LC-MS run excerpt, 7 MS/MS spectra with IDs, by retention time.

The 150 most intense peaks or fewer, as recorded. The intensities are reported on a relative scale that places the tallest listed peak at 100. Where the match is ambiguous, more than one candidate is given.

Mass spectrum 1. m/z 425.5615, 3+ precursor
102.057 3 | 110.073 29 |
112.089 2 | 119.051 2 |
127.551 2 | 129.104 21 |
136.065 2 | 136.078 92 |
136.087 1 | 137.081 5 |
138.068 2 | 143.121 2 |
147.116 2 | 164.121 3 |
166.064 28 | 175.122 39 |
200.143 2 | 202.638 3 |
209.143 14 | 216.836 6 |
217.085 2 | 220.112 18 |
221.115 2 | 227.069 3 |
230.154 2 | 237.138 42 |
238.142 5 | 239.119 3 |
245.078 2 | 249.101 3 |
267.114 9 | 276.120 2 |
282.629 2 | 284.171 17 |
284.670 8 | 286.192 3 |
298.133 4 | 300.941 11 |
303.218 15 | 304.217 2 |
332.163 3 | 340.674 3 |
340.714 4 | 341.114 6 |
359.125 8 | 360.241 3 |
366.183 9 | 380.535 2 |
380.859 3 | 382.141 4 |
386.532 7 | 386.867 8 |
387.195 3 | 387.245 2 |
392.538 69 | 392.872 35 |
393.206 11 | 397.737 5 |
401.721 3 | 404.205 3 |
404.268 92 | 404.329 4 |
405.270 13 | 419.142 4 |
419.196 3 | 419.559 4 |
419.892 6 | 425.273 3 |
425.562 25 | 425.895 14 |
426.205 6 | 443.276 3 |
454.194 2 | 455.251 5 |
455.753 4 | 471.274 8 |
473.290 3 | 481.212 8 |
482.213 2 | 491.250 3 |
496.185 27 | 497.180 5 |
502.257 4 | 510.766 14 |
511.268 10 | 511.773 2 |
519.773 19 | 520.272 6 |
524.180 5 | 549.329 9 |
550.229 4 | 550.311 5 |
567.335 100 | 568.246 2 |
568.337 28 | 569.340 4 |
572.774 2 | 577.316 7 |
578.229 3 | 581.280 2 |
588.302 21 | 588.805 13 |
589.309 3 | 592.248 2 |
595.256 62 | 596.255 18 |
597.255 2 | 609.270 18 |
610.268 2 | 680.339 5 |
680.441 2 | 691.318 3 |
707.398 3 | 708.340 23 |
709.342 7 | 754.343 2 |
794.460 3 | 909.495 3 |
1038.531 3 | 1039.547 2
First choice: VHEDNIYTKR [99%]
Modified residues: none
Error: +16.6 ppm
Stretches of unproven order: none
Fragment annotation:
  175.122 y1
  303.218 y2
  404.268 y3
  202.638 y3^2
  567.335 y4
  284.171 y4^2
  340.714 y5^2
  794.460 y6
  397.737 y6^2
  909.495 y7
  455.251 y7^2
  1038.531 y8
  519.773 y8^2
  588.302 y9^2
  392.538 y9^3
  237.138 b2
  366.183 b3
  481.212 b4
  595.256 b5
  298.133 b5^2
  708.340 b6
  286.192 y2-17
  387.245 y3-17
  549.329 y4-18
  550.311 y4-17
  510.766 y8-18^2
  578.229 b5-17
  691.318 b6-17
  209.143 a2
  419.559 precursor-18^3
  425.562 precursor^3
  230.154 internal TK
  239.119 internal HE-28
  249.101 internal HE-18
  267.114 internal HE
  341.114 internal EDN-18
  359.125 internal EDN
  382.141 internal HED
  496.185 internal HEDN
  102.057 imm E
  110.073 imm H
  112.089 imm R-17
  136.078 imm Y
  137.081 imm Y iso1
  238.142 b2 iso1
  284.670 y4^2 iso1
  392.872 y9^3 iso1
  393.206 y9^3 iso2
  405.270 y3 iso1
  419.892 precursor-18^3 iso1
  425.895 precursor^3 iso1
  455.753 y7^2 iso1
  482.213 b4 iso1
  511.268 y8-18^2 iso1
  511.773 y8-18^2 iso2
  520.272 y8^2 iso1
  568.337 y4 iso1
  569.340 y4 iso2
  588.805 y9^2 iso1
  589.309 y9^2 iso2
  596.255 b5 iso1
  597.255 b5 iso2
  709.342 b6 iso1

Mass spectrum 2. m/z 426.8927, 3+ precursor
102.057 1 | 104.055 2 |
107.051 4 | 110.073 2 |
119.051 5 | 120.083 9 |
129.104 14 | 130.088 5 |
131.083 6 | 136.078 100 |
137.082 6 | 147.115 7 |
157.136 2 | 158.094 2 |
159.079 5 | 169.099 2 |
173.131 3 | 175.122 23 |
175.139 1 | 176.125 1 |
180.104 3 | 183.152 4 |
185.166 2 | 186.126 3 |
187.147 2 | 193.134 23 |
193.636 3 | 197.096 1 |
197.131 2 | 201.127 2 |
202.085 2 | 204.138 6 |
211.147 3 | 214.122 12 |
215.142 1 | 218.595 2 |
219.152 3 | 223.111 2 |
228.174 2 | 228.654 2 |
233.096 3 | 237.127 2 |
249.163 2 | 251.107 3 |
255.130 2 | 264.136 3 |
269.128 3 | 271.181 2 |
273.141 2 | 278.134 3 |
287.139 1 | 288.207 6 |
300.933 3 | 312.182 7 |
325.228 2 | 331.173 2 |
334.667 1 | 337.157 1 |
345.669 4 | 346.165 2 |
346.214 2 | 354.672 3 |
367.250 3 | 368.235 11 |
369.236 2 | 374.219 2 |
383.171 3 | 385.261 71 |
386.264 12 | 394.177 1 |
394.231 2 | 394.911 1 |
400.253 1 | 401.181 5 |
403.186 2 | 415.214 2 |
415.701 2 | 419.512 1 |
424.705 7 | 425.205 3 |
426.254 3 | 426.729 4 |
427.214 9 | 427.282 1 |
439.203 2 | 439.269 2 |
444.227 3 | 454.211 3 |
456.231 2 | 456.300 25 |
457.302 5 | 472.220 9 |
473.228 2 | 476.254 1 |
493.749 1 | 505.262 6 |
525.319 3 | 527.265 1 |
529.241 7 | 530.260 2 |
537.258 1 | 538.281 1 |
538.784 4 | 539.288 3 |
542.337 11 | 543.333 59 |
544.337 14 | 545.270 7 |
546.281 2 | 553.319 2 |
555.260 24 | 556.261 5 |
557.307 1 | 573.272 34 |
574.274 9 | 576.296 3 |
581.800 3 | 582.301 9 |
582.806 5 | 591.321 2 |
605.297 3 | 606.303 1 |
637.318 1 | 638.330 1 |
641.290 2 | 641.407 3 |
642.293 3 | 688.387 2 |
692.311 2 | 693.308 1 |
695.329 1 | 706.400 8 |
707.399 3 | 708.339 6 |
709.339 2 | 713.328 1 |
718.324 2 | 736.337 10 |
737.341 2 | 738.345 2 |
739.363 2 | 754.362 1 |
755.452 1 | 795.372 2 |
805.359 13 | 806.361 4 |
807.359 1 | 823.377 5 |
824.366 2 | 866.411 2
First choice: ERDATYSAPLR [99%]
Modified residues: none
Error: +15.5 ppm
Stretches of unproven order: E1-D3
Fragment annotation:
  175.122 y1
  288.207 y2
  385.261 y3
  193.134 y3^2
  456.300 y4
  228.654 y4^2
  543.333 y5
  706.400 y6
  401.181 b3
  472.220 b4
  573.272 b5
  287.139 b5^2
  736.337 b6
  823.377 b7
  158.094 y1-17
  271.181 y2-17
  367.250 y3-18
  368.235 y3-17
  439.269 y4-17
  525.319 y5-18
  688.387 y6-18
  269.128 b2-17
  383.171 b3-18
  454.211 b4-18
  555.260 b5-18
  278.134 b5-18^2
  718.324 b6-18
  805.359 b7-18
  403.186 b7-18^2
  102.057 a1
  444.227 a4
  708.339 a6
  795.372 a7
  131.083 internal SA-28
  159.079 internal SA
  169.099 internal AP
  183.152 internal PL-28
  211.147 internal PL
  223.111 internal YS-28
  233.096 internal YS-18
  251.107 internal YS
  136.078 imm Y
  137.082 imm Y iso1
  176.125 y1 iso1
  193.636 y3^2 iso1
  369.236 y3-17 iso1
  386.264 y3 iso1
  457.302 y4 iso1
  473.228 b4 iso1
  544.337 y5 iso1
  556.261 b5-18 iso1
  574.274 b5 iso1
  707.399 y6 iso1
  709.339 a6 iso1
  737.341 b6 iso1
  738.345 b6 iso2
  806.361 b7-18 iso1
  807.359 b7-18 iso2
Probably mixed in: VNVPVAQK (2+, m/z 427.76): y1 147.115, b2 214.122, y3 346.214, y5 542.337, y6 641.407, y7 755.452

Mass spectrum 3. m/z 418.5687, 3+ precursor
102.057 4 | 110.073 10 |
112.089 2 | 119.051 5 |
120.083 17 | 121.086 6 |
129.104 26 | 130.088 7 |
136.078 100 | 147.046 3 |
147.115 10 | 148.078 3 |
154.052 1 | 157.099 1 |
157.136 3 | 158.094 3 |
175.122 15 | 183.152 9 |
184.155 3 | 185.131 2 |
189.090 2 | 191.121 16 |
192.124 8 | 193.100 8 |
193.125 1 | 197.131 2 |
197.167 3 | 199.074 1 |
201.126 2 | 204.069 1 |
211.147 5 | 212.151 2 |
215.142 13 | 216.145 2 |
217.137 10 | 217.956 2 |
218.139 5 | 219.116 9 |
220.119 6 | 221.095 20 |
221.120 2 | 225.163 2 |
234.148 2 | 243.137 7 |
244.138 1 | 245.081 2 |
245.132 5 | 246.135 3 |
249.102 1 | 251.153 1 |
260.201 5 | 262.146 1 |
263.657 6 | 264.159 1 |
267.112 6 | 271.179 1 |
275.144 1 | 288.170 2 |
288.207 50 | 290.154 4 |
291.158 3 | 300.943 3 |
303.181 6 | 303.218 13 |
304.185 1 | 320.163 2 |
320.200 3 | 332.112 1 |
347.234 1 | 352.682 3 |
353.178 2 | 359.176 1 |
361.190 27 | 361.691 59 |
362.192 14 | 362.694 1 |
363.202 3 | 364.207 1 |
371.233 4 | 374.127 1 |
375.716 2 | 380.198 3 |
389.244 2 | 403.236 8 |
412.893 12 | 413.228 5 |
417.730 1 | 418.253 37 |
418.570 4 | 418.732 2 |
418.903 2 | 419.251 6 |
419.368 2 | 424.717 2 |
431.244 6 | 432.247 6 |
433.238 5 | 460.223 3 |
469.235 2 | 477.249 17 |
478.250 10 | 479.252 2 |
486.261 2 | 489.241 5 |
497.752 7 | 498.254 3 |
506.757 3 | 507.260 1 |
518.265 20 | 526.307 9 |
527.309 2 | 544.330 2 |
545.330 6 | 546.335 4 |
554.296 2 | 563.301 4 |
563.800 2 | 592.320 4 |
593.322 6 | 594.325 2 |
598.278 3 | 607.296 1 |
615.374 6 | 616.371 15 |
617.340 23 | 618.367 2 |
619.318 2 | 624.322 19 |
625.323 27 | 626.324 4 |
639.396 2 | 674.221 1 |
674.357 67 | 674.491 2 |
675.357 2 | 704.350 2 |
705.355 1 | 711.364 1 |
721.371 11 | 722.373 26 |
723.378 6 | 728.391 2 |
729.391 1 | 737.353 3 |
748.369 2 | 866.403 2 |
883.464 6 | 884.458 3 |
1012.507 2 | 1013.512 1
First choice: KLEDEIHELK [90%]
Modified residues: none
Error: +14.3 ppm
Stretches of unproven order: none
Fragment annotation:
  147.115 y1
  260.201 y2
  389.244 y3
  526.307 y4
  263.657 y4^2
  639.396 y5
  320.200 y5^2
  883.464 y7
  1012.507 y8
  506.757 y8^2
  563.301 y9^2
  371.233 b3
  486.261 b4
  728.391 b6
  497.752 b8^2
  554.296 b9^2
  129.104 y1-18
  130.088 y1-17
  375.716 y6-18^2
  225.163 b2-17
  469.235 b4-17
  598.278 b5-17
  711.364 b6-17
  424.717 b7-17^2
  489.241 b8-17^2
  412.893 precursor-17^3
  418.570 precursor^3
  102.057 imm E
  110.073 imm H
  264.159 y4^2 iso1
  413.228 precursor-17^3 iso1
  418.903 precursor^3 iso1
  498.254 b8^2 iso1
  507.260 y8^2 iso1
  527.309 y4 iso1
  563.800 y9^2 iso1
  729.391 b6 iso1
  1013.512 y8 iso1
Probably mixed in: AFAIQAGR (2+, m/z 417.24): y1 175.122, b2 219.116, b3 290.154, y3 303.181, y4 431.244, y5 544.330

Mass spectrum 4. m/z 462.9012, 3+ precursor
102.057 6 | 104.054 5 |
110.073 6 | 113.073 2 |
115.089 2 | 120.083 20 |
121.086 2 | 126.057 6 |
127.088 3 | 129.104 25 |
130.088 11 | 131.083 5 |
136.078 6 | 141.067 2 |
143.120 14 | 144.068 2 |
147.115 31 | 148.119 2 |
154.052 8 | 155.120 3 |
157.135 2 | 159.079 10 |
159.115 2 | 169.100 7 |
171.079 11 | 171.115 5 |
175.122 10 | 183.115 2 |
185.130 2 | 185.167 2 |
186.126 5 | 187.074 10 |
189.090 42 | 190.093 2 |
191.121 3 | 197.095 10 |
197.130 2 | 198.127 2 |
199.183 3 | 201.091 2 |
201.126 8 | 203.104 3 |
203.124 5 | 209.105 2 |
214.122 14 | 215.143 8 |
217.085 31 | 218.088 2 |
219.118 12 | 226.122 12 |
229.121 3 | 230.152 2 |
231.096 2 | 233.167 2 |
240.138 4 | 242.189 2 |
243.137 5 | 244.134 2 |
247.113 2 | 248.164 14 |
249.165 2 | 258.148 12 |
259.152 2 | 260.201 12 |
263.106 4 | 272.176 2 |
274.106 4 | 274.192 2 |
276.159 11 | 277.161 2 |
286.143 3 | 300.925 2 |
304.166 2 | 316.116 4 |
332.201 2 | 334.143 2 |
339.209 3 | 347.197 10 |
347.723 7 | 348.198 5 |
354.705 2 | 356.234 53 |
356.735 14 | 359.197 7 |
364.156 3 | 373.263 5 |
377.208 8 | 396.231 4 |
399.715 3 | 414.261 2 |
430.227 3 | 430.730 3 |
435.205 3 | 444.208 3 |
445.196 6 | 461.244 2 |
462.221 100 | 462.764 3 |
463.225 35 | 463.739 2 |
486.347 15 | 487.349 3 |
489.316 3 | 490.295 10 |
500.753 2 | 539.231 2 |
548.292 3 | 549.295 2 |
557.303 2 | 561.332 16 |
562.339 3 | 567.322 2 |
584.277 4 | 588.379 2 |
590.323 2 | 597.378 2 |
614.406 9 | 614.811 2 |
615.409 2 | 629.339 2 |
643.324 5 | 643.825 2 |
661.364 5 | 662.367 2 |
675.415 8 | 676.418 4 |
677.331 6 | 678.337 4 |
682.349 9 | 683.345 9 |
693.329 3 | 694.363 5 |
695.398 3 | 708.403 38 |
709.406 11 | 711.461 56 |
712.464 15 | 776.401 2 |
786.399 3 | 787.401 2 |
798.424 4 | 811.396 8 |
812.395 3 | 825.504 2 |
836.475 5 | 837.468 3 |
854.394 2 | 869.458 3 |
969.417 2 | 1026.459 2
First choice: TGDLMAHATNDLK [90%]
Modified residues: none
Error: +15.0 ppm
Stretches of unproven order: T9-D11
Fragment annotation:
  147.115 y1
  260.201 y2
  590.323 y5
  661.364 y6
  798.424 y7
  399.715 y7^2
  869.458 y8
  500.753 y9^2
  557.303 y10^2
  614.811 y11^2
  643.324 y12^2
  159.079 b2
  274.106 b3
  129.104 y1-18
  130.088 y1-17
  242.189 y2-18
  548.292 y10-18^2
  141.067 b2-18
  131.083 a2
  104.054 imm M
  110.073 imm H
  148.119 y1 iso1
  643.825 y12^2 iso1
  662.367 y6 iso1

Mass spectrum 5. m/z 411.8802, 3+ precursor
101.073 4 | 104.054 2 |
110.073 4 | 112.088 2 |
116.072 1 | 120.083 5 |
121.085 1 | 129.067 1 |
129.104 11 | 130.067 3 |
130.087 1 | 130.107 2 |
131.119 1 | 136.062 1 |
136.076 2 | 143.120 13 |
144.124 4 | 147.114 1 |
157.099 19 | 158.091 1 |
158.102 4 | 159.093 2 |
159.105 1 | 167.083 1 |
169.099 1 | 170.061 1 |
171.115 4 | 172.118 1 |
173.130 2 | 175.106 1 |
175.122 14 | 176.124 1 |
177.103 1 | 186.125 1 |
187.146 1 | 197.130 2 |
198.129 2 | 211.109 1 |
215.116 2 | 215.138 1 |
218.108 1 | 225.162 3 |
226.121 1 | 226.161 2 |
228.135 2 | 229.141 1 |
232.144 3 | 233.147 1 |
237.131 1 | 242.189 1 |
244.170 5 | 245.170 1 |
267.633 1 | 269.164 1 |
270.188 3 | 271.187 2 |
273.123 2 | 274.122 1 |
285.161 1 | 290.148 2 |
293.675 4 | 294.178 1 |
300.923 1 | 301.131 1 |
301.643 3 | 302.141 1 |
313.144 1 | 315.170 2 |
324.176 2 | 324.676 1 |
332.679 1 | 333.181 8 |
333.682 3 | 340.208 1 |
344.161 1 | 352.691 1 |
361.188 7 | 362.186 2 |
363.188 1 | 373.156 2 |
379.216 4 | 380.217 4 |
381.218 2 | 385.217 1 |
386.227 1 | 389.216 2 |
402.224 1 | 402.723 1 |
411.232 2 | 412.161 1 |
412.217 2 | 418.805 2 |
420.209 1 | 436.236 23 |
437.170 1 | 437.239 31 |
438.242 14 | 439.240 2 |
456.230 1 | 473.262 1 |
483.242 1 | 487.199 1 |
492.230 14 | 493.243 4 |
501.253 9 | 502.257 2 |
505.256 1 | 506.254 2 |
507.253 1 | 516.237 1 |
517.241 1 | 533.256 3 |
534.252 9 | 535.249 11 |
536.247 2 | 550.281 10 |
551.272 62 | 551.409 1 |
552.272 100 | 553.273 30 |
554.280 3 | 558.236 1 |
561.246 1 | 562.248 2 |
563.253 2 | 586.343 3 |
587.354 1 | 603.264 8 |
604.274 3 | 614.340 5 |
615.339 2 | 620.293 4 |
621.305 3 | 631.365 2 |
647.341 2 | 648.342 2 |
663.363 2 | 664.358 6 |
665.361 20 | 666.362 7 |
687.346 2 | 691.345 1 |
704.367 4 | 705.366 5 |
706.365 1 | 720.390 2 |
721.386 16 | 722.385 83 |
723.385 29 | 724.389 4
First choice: KGEWIQMADR [90%]
Modified residues: none
Error: +17.5 ppm
Stretches of unproven order: K1-G2
Fragment annotation:
  175.122 y1
  290.148 y2
  361.188 y3
  492.230 y4
  620.293 y5
  186.125 b2
  315.170 b3
  158.091 b3^2
  501.253 b4
  614.340 b5
  273.123 y2-17
  344.161 y3-17
  603.264 y5-17
  301.643 y5-18^2
  302.141 y5-17^2
  516.237 y8-17^2
  169.099 b2-17
  483.242 b4-18
  586.343 a5
  101.073 imm Q
  104.054 imm M
  112.088 imm R-17
  159.093 imm W
  176.124 y1 iso1
  502.257 b4 iso1
  615.339 b5 iso1

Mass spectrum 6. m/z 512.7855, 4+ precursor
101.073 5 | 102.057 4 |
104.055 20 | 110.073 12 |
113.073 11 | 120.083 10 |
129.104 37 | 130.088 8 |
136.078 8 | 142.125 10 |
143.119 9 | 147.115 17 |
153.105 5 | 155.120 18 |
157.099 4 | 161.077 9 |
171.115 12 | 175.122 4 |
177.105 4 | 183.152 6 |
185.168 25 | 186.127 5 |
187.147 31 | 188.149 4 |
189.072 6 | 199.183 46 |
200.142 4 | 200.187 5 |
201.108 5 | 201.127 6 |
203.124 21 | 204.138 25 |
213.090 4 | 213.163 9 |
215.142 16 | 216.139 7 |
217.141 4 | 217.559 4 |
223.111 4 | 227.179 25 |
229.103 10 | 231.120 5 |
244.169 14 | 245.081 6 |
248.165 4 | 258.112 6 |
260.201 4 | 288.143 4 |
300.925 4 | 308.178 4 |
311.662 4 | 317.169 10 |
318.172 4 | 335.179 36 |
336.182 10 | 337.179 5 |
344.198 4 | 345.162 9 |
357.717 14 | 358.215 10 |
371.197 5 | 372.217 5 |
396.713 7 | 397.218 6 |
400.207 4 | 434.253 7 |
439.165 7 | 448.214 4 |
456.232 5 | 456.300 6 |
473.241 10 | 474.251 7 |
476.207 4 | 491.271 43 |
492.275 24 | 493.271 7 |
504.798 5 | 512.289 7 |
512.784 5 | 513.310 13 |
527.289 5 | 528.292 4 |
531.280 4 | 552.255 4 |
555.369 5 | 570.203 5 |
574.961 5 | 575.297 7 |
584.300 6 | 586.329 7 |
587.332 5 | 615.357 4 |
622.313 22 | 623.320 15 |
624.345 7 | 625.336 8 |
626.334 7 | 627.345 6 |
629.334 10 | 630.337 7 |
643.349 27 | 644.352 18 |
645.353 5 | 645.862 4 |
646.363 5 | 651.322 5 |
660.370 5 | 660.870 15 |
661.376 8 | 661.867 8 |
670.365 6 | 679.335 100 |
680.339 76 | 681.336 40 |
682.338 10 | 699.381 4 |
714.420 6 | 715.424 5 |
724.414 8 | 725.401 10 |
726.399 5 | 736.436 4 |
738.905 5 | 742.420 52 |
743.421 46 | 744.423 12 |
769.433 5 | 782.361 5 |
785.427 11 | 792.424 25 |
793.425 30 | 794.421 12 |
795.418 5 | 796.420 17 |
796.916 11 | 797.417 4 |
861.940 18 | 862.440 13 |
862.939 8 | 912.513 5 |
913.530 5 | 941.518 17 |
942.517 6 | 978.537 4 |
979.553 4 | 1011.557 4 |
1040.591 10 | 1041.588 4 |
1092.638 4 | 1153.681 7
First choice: ILVMDEGHLVGVGTHETLK [99%]
Modified residues: none
Error: +17.4 ppm
Stretches of unproven order: E6-H8, G11-V12, G13-T17
Fragment annotation:
  147.115 y1
  260.201 y2
  785.427 y7
  941.518 y9
  1040.591 y10
  1153.681 y11
  738.905 y14^2
  796.420 y15^2
  531.280 y15^3
  861.940 y16^2
  574.961 y16^3
  227.179 b2
  129.104 y1-18
  130.088 y1-17
  199.183 a2
  512.784 precursor^4
  102.057 imm E
  104.055 imm M
  110.073 imm H
  200.187 a2 iso1
  575.297 y16^3 iso1
  796.916 y15^2 iso1
  797.417 y15^2 iso2
  862.440 y16^2 iso1
  862.939 y16^2 iso2
  942.517 y9 iso1
  1041.588 y10 iso1

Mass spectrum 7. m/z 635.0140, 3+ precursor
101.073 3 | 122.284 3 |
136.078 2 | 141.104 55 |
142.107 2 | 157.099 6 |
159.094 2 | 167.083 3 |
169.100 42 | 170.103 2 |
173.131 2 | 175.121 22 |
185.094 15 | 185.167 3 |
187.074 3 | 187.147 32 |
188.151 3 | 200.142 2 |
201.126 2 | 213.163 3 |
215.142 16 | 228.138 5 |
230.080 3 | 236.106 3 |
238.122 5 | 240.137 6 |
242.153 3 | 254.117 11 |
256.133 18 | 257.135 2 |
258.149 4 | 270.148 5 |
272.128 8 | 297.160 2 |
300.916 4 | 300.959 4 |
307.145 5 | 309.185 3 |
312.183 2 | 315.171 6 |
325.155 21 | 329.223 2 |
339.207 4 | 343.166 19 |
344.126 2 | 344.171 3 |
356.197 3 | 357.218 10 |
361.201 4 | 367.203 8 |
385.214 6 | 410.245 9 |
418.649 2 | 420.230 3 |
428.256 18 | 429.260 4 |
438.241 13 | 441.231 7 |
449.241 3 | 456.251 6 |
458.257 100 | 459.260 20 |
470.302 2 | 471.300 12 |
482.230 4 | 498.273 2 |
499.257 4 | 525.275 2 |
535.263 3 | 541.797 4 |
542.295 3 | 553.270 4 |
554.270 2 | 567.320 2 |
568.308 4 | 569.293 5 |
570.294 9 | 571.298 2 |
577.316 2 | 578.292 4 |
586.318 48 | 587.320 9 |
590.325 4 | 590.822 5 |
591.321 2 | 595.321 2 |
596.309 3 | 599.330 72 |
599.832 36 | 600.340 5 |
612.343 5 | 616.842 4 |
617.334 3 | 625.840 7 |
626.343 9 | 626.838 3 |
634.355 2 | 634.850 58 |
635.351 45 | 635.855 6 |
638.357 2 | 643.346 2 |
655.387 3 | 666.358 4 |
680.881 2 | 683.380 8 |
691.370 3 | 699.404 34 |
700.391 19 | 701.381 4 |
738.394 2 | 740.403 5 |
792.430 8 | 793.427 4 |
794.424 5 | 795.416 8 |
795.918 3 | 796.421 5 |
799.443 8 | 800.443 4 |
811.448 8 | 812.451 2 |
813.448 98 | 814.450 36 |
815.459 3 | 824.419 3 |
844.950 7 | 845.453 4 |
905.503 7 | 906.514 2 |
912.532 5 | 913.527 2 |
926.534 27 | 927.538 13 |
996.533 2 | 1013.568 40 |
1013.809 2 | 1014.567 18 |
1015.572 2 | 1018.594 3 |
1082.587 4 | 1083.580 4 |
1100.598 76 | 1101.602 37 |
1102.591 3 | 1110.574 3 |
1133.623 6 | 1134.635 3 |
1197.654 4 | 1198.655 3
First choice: TLVNDNIDIITLEHHR [90%]
Modified residues: none
Error: +12.7 ppm
Stretches of unproven order: T1-L2, N6-I7, I10-T11
Fragment annotation:
  175.121 y1
  312.183 y2
  449.241 y3
  578.292 y4
  691.370 y5
  905.503 y7
  1018.594 y8
  1133.623 y9
  567.320 y9^2
  680.881 y11^2
  738.394 y12^2
  795.416 y13^2
  844.950 y14^2
  215.142 b2
  428.256 b4
  410.245 b4-18
  525.275 b5-18
  187.147 a2
  188.151 a2 iso1
  429.260 b4 iso1
  795.918 y13^2 iso1
  796.421 y13^2 iso2
  845.453 y14^2 iso1
  906.514 y7 iso1
  1134.635 y9 iso1
Probably mixed in: APSSINLQPWR (2+, m/z 634.85): b2 169.100, b3 256.133, b4 343.166, y2 361.201, b5 456.251, y3 458.257, b6 570.294, y4 586.318, b7 683.380, y5 699.404, y6 813.448, y7 926.534, y8 1013.568, y9 1100.598, y10 1197.654

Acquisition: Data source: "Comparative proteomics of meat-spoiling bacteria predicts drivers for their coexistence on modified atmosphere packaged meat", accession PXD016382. Sample conditions: material: bacterial cells; medium: meat simulation medium; time: exponential growth phase. Protease used: trypsin. Recorded with HCD fragmentation (instrument: Q Exactive HF-X).